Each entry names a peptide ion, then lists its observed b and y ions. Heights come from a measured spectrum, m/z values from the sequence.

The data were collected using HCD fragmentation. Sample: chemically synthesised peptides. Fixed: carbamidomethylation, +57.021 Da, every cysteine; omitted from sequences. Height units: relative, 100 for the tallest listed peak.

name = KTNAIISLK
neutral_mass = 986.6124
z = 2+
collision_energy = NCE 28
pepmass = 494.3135
mass|rel. int. %|label
147.113|35|y1
230.150|7|b2
260.197|10|y2
347.229|22|y3
364.719|3|b7^2+
460.313|16|y4
528.314|9|b5
573.397|9|y5
641.398|11|b6
644.434|11|y6
728.430|17|b7
758.477|51|y7
841.514|25|b8
859.525|100|y8
END

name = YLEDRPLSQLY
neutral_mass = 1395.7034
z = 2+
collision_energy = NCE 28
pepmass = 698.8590
mass|rel. int. %|label
182.081|28|y1
277.155|30|b2
295.165|36|y2
406.197|5|b3
423.224|3|y3
444.235|2|b7^2+
487.751|4|b8^2+
496.264|9|y8^2+
510.256|2|y4
521.224|2|b4
551.780|36|b9^2+
608.322|21|b10^2+
617.327|1|y10^2+
677.325|14|b5
720.393|5|y6
876.494|5|y7
887.462|20|b7
974.494|19|b8
991.521|13|y8
1102.553|100|b9
1120.563|57|y9
1215.637|21|b10
1233.647|8|y10
END

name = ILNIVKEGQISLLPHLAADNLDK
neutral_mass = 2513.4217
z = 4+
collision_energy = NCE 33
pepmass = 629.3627
mass|rel. int. %|label
147.113|36|y1
227.175|89|b2
262.140|19|y2
341.218|54|b3
454.302|8|b4
489.267|22|y4
498.759|28|y9^2+
547.285|100|y10^2+
603.828|21|y11^2+
654.693|32|y18^3+
675.331|14|y6
687.716|42|y19^3+
703.886|29|y13^2+
725.411|27|y20^3+
746.368|48|y7
760.428|18|y14^2+
763.425|81|y21^3+
801.120|25|y22^3+
852.968|13|y16^2+
859.452|57|y8
917.489|22|y17^2+
981.536|32|y18^2+
996.511|13|y9
1031.071|13|y19^2+
1093.564|93|y10
1195.704|10|b11
1206.648|10|y11
END

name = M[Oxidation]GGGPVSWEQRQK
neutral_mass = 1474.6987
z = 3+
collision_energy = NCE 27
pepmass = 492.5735
mass|rel. int. %|label
147.113|5|y1
205.064|13|b2
216.140|1|y3^2+
262.086|4|b3
275.171|1|y2
280.169|9|y4^2+
319.107|3|b4
344.690|7|y5^2+
416.160|2|b5
431.272|5|y3
437.730|15|y6^2+
481.246|53|y7^2+
515.228|3|b6
530.780|18|y8^2+
559.331|18|y4
579.307|29|y9^2+
601.275|1|b11^2+
602.260|2|b7
607.817|29|y10^2+
636.328|60|y11^2+
664.839|100|y12^2+
688.374|20|y5
874.453|8|y6
961.485|10|y7
1060.553|1|y8
END

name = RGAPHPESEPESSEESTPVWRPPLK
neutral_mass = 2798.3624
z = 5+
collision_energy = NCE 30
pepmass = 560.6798
mass|rel. int. %|label
147.113|15|y1
260.143|3|b5^2+
285.167|3|b3
373.191|9|b7^2+
396.520|2|b11^3+
416.707|9|b8^2+
425.530|3|b12^3+
454.302|11|y4
481.228|100|b9^2+
496.806|61|y8^2+
519.279|35|b5
529.754|20|b10^2+
547.329|14|y9^2+
590.846|16|y10^2+
594.276|51|b11^2+
610.404|6|y5
637.792|9|b12^2+
655.367|29|y11^2+
681.308|6|b13^2+
719.888|18|y12^2+
745.374|6|b7
745.829|3|b14^2+
763.404|10|y13^2+
796.483|14|y6
806.920|7|y14^2+
895.551|4|y7
961.449|16|b9
992.604|27|y8
END

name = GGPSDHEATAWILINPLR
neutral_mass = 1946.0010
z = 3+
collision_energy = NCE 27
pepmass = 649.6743
mass|rel. int. %|label
175.119|5|y1
212.103|1|b3
306.695|1|y5^2+
363.237|5|y6^2+
385.256|21|y3
419.779|2|y7^2+
462.196|4|b10^2+
499.299|57|y4
555.236|38|b11^2+
611.778|31|b12^2+
612.383|86|y5
668.320|11|b13^2+
680.263|2|b7
725.467|100|y6
751.301|4|b8
838.551|28|y7
852.348|6|b9
923.385|36|b10
1024.630|5|y8
1109.465|49|b11
1222.549|18|b12
1335.633|4|b13
END

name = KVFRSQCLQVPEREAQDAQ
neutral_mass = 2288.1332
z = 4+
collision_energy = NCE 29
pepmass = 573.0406
mass|rel. int. %|label
147.076|100|y1
218.114|12|y2
228.171|2|b2
383.206|4|b9^3+
453.734|9|b7^2+
510.276|25|b8^2+
574.306|88|b9^2+
586.642|4|b14^3+
610.321|17|b15^3+
623.840|63|b10^2+
653.007|12|b16^3+
691.350|83|b17^3+
692.347|28|y12^2+
715.029|10|b18^3+
814.938|2|b13^2+
914.978|8|b15^2+
979.007|3|b16^2+
1019.545|6|b8
1036.521|34|b17^2+
1147.604|5|b9
1246.672|5|b10
END

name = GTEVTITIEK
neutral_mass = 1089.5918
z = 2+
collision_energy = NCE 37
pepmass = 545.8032
mass|rel. int. %|label
147.113|45|y1
159.076|42|b2
276.155|70|y2
288.119|29|b3
352.713|1|y6^2+
387.187|3|b4
389.239|42|y3
488.235|1|b5
490.287|96|y4
603.371|33|y5
704.419|100|y6
803.487|40|y7
932.530|17|y8
END

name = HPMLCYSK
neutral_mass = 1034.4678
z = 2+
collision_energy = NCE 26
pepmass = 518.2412
mass|rel. int. %|label
147.113|10|y1
234.145|9|y2
235.119|29|b2
320.141|1|b5^2+
366.159|1|b3
397.208|4|y3
445.188|1|b7^2+
449.712|80|y7^2+
479.243|2|b4
557.239|7|y4
639.274|7|b5
670.323|14|y5
801.363|29|y6
889.370|8|b7
898.416|100|y7
END

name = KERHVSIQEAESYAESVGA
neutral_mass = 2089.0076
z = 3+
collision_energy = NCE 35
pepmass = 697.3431
mass|rel. int. %|label
147.076|52|y2
246.145|14|y3
414.246|6|b3
489.778|9|b8^2+
551.305|7|b4
554.299|22|b9^2+
589.817|39|b10^2+
650.373|13|b5
654.339|48|b11^2+
697.855|100|b12^2+
737.405|6|b6
779.386|67|b13^2+
814.905|65|b14^2+
879.426|27|b15^2+
922.942|19|b16^2+
978.548|13|b8
1107.591|8|b9
1178.628|6|b10
END

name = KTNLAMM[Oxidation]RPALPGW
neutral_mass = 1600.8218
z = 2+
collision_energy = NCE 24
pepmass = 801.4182
mass|rel. int. %|label
205.097|7|y1
230.150|7|b2
262.119|5|y2
344.193|3|b3
359.171|100|y3
457.277|8|b4
472.245|10|y8^2+
472.255|10|y4
528.314|11|b5
565.794|2|b10^2+
622.336|42|b11^2+
640.345|5|y6
659.354|6|b6
670.862|8|b12^2+
686.847|1|y12^2+
699.373|13|b13^2+
737.371|4|y13^2+
796.446|7|y7
806.390|3|b7
943.482|8|y8
962.491|6|b8
1074.522|16|y9
1130.581|4|b10
1145.559|18|y10
1243.665|37|b11
1258.644|4|y11
1372.686|5|y12
1473.734|3|y13
END